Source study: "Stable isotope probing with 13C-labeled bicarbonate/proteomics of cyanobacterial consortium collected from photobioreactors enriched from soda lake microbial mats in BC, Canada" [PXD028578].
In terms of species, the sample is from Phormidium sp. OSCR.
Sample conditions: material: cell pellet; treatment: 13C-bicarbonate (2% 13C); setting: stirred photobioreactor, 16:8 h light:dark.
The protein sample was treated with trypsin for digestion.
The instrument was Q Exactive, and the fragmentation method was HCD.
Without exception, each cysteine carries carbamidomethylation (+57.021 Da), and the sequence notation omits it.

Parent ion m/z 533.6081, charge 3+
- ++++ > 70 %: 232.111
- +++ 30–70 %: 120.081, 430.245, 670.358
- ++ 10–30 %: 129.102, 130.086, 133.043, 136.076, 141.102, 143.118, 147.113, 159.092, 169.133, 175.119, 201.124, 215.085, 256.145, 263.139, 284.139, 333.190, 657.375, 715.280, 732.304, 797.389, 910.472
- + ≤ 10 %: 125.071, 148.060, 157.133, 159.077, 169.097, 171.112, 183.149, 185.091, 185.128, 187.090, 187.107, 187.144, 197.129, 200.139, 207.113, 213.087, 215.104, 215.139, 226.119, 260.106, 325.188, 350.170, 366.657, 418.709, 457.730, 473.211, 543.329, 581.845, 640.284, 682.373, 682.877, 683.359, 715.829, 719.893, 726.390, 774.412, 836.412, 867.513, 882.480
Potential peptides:
- CVSDRNPLNLPWK (confidence 99%)
Modified residues: only the fixed ones
Calculated mass: 1597.8035 Da
Stretches of unproven order: S3-N6, P7-L8
Explained peaks: 147.113 = y1 | 333.190 = y2 | 430.245 = y3 | 543.329 = y4 | 657.375 = y5 | 867.513 = y7 | 670.358 = y11++ | 719.893 = y12++ | 260.106 = b2 | 732.304 = b6 | 366.657 = b6++ | 129.102 = y1-H2O | 130.086 = y1-NH3 | 207.113 = y3-NH3++ | 715.280 = b6-NH3 | 133.043 = a1 | 232.111 = a2 | 169.097 = int(VS-H2O) | 187.107 = int(VS) | 256.145 = int(PW-CO) | 284.139 = int(PW) | 325.188 = int(NPL) | 473.211 = int(SDRN) | 159.092 = immonium W